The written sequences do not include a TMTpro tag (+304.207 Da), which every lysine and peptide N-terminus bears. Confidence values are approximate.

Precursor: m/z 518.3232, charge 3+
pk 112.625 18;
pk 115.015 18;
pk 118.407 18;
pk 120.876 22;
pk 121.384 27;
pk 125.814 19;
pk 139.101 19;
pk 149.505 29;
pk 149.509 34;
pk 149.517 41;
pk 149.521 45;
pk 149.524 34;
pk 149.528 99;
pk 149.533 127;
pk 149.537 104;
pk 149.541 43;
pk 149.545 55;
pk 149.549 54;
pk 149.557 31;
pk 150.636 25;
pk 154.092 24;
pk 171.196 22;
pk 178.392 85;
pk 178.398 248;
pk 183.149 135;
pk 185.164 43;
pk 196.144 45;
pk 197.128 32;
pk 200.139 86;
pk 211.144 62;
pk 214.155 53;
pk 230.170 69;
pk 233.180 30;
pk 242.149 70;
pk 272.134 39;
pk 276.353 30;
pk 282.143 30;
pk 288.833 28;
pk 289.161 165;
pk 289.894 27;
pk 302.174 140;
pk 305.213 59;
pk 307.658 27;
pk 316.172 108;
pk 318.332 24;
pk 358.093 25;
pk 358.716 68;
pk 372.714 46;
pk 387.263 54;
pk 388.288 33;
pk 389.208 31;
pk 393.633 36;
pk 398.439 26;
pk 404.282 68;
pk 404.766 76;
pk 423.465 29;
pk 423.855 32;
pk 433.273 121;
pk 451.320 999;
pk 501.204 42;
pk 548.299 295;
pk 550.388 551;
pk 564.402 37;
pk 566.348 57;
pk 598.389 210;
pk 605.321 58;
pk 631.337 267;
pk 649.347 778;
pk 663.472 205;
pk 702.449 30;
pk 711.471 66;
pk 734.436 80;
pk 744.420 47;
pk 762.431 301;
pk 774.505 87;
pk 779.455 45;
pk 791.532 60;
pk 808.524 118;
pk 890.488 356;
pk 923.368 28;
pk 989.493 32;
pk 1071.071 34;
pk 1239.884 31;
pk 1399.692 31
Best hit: QDTLQLVK
Assignment confidence: confident
Chemical formula: C57[13C]14H123N13[15N]4O20; Precursor mass error: -0.2 ppm; Explained intensity: 54%; Bonds covered: 7 of 7; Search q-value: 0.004; Organism: Saccharomyces cerevisiae; Observed mass: 1551.948 Da; Residues whose order the peaks leave open: none
Labelled peaks: 451.320 -> y1, 649.347 -> b3, 550.388 -> y2, 890.488 -> b5, 762.431 -> b4, 548.299 -> b2, 631.337 -> b3-H2O, 663.472 -> y3, 433.273 -> b1, 774.505 -> y4-NH3, 734.436 -> a4, 242.149 -> int LQ, 791.532 -> y4, 305.213 -> intact tag, 214.155 -> int LQ-CO, 744.420 -> b4-H2O

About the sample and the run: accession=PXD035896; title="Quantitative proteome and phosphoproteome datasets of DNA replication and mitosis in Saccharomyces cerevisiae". Sample source (organism): Saccharomyces cerevisiae. Cells harvested by centrifugation, rinsed with 20% TCA, digested, TMT-labelled and multiplexed; proteome and phosphopeptide-enriched fractions analysed on Orbitrap Fusion Lumos and Orbitrap Eclipse. Conditions of this sample: strain: W303; material: cells; genotype: wild type; medium: YEPD (yeast extract, peptone, glucose); method: TMT isobaric labelling. Peptides were produced with trypsin as the protease. Peptide fragmentation: HCD.